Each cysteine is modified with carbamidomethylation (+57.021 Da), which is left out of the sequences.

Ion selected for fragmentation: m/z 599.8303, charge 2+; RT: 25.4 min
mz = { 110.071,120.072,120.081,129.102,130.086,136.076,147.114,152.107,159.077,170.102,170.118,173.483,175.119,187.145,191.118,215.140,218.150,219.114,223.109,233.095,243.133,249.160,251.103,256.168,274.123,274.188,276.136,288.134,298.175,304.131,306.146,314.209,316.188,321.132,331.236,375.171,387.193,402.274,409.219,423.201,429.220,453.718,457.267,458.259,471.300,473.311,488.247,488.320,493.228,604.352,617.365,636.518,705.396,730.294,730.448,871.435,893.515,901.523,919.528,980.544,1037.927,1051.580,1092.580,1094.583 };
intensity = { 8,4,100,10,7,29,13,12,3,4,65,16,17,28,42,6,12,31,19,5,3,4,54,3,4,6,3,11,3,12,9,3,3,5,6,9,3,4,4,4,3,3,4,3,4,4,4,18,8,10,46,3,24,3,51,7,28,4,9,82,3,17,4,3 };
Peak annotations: imm(F) 120.081 | y7 980.544 | internal SY 251.103 | y5 730.448 | y4 617.365 | a2 191.118 | b2 219.114 | imm(Y) 136.076 | y6 893.515 | internal SY-CO 223.109 | y3 488.320 | y1 175.119 | y8 1051.580 | b3-H2O 288.134 | b3 306.146 | internal SYIE 493.228 | internal IE-CO 215.140 | y2 274.188 | internal IEK(+86.04) 457.267 | internal IE 243.133 | internal K(+86.04)V 314.209 | internal AS 159.077
Candidate peptides:
#1 FASYIEK(+86.04)VR	good, 90%
Calculated mass: 1197.6394 Da
Bonds covered: 8 of 8
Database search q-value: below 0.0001
Source protein: Glial fibrillary acidic protein (Gfap, P03995)
Species: Mus musculus
Neutral mass: 1197.646 Da
Order not fixed by the main ion series: none

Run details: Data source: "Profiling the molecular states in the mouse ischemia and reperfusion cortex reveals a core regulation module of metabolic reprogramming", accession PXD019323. Organism of origin: Mus musculus. Proteins were proteolysed with trypsin. Data were collected with HCD fragmentation on Q Exactive Plus.